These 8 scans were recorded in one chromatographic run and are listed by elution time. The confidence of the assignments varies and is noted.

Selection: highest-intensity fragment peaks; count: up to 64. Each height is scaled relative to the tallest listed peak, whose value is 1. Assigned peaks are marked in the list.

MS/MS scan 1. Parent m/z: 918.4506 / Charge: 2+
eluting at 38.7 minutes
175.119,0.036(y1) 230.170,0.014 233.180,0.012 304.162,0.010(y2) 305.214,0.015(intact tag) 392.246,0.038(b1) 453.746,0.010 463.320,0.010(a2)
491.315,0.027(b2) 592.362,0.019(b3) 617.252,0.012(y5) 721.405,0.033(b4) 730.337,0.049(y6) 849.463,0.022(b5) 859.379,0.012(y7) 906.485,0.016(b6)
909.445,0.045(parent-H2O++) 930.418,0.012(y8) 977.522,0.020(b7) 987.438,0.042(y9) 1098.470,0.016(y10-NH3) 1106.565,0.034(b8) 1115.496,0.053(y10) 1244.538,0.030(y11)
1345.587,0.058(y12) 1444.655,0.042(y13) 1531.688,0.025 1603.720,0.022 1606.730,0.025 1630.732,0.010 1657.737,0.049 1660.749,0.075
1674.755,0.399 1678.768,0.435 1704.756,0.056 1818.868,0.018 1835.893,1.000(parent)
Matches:
* (tmtpro)-SVTEQGAELSN(-nh3)EER - favoured

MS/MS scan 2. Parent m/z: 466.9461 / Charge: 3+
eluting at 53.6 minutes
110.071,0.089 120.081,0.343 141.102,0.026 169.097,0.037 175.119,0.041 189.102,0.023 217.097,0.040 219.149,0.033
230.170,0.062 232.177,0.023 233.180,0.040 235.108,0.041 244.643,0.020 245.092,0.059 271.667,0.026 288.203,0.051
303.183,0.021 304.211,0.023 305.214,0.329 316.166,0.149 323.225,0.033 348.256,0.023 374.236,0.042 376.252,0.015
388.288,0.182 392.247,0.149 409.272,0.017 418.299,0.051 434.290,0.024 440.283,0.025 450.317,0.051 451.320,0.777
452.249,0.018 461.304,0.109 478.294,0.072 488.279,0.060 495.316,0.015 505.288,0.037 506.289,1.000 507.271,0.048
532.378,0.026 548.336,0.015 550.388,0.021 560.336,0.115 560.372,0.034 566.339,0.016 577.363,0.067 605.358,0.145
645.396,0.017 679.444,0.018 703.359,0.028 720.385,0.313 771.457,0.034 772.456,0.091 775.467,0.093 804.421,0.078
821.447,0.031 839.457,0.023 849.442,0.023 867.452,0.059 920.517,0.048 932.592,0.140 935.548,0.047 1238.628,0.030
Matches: unknown

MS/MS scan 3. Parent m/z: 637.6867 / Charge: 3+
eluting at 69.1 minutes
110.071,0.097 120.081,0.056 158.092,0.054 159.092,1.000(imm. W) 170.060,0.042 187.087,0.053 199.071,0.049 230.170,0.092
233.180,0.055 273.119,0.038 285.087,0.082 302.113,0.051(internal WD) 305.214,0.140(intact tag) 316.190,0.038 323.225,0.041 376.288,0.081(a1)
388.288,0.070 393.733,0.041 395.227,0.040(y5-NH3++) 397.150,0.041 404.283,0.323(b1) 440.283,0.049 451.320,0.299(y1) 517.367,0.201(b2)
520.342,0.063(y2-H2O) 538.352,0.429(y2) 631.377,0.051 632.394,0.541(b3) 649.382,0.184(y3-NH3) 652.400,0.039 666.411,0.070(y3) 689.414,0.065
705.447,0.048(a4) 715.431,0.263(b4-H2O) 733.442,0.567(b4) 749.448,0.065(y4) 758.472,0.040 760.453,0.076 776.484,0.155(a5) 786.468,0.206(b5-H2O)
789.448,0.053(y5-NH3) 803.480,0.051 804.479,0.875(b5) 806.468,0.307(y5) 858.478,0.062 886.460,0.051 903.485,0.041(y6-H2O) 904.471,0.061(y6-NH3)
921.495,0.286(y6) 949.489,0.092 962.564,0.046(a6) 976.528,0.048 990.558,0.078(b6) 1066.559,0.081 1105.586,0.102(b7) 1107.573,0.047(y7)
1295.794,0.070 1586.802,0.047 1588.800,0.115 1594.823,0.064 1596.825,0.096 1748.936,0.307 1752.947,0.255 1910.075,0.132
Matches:
* (tmtpro)-VLDTAWDGT(-h2o)QSK(tmtpro) - probable
Modifications: a TMTpro tag on the N-terminus, dehydration on T9 and a TMTpro tag on K12
Monoisotopic mass: 1910.0395 Da
Backbone bonds with an ion: 11 of 11

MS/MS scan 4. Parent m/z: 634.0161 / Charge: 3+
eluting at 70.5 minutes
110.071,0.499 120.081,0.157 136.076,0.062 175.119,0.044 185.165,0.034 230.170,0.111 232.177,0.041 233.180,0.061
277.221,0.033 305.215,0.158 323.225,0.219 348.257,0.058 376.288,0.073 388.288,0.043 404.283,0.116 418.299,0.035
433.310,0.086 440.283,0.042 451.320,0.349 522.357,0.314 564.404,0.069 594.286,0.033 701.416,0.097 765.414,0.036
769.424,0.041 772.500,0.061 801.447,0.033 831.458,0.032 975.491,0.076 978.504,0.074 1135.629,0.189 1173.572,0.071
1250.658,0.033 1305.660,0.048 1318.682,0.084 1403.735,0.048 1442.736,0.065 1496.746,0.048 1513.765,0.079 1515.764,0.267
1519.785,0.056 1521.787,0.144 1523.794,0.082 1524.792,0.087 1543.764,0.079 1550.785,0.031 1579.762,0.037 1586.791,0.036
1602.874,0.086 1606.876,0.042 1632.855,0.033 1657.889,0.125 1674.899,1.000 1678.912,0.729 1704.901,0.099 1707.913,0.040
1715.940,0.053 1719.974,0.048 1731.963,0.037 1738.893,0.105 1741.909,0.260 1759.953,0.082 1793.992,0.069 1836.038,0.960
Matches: unknown

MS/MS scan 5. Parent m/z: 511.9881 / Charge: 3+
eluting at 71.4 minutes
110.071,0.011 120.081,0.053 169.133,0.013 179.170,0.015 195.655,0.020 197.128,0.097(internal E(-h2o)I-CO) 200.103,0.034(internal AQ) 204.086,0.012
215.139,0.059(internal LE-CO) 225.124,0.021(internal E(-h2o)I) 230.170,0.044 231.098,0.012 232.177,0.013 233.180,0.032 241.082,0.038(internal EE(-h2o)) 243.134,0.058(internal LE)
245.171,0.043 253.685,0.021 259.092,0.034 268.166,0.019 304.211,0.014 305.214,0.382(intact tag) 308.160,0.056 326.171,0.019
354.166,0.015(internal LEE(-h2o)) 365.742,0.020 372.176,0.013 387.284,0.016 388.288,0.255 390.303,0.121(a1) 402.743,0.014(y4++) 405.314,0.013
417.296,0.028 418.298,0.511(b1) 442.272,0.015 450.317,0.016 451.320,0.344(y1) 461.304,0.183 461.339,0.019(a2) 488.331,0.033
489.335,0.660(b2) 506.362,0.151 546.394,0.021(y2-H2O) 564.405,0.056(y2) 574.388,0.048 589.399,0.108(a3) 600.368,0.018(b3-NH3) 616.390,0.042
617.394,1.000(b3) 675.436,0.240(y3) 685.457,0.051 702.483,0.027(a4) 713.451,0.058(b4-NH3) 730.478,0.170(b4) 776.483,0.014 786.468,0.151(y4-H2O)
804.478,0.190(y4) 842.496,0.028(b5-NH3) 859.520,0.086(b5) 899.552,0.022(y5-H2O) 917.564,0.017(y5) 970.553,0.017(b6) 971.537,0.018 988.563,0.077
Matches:
* (tmtpro)-IAQLEE(-h2o)IK(tmtpro) - probable
Modifications: a TMTpro tag on the N-terminus, dehydration on E6 and a TMTpro tag on K8
Monoisotopic mass: 1532.9423 Da
Backbone bonds with an ion: 7 of 7

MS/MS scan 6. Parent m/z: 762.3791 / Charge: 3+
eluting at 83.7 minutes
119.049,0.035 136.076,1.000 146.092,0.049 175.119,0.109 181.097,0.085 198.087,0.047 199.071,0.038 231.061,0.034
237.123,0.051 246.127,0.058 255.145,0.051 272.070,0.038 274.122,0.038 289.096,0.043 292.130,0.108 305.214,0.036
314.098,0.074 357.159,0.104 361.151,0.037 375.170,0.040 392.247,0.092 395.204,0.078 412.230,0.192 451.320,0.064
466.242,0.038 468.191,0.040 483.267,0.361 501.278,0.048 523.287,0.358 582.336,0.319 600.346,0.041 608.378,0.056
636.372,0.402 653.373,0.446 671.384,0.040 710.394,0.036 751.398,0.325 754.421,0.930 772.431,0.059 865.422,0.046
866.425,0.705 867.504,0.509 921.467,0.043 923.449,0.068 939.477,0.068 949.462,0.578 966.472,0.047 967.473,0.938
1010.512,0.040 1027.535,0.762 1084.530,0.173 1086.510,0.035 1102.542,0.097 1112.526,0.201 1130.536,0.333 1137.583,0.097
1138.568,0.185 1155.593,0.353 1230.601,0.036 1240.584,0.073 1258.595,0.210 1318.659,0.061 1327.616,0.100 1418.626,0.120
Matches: no reliable match

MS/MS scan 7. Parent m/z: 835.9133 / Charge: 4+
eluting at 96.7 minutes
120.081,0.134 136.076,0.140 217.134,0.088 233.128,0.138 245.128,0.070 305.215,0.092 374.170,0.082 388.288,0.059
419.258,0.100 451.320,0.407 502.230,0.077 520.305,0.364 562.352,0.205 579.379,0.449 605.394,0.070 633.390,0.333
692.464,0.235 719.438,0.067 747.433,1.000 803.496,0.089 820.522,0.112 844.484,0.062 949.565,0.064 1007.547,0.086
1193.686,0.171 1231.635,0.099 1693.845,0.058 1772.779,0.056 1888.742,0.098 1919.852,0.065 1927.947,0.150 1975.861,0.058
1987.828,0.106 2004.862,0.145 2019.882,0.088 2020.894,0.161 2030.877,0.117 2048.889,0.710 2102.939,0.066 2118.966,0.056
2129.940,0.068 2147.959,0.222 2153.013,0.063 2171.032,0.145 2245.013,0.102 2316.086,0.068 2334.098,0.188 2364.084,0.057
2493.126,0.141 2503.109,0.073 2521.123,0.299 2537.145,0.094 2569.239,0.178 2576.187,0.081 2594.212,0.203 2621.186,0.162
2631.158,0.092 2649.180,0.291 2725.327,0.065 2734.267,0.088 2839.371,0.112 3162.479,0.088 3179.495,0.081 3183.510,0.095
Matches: unknown

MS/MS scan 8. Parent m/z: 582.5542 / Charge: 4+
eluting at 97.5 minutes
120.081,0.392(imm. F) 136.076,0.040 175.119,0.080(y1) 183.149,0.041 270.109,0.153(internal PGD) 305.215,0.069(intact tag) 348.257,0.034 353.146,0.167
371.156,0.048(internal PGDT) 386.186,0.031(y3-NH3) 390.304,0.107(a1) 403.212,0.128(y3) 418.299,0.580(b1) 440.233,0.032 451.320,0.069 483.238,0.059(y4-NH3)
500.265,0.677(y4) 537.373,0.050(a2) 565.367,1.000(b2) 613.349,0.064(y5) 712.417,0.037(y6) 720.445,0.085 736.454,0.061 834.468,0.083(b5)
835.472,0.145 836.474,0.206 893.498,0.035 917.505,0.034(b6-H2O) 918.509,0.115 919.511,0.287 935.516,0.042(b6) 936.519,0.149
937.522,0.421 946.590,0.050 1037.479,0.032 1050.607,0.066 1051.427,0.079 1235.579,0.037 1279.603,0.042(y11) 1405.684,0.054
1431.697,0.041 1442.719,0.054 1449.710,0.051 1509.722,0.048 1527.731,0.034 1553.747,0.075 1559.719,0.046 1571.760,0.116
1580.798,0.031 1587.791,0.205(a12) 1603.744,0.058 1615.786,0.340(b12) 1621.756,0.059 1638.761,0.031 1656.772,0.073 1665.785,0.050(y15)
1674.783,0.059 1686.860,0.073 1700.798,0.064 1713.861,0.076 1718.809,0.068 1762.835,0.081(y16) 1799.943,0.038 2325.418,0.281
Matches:
* (tmtpro)-IFPGDTILETGEVIPPMR, carrying a calcium ion in place of two protons (+37.947 Da) at an undetermined site - probable

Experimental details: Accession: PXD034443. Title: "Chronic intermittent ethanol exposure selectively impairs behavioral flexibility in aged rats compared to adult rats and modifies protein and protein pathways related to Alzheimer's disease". Material from Rattus norvegicus was analysed. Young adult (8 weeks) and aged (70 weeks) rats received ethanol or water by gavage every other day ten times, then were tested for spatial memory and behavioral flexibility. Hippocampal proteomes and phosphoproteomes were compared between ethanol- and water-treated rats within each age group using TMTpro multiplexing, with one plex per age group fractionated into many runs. The sample: material: hippocampus; time: aged (70 weeks old at start); tmt mix: ethanol gavage and water gavage rats; fraction: 4. Proteolytic enzyme: trypsin. For these measurements the instrument was Q Exactive HF.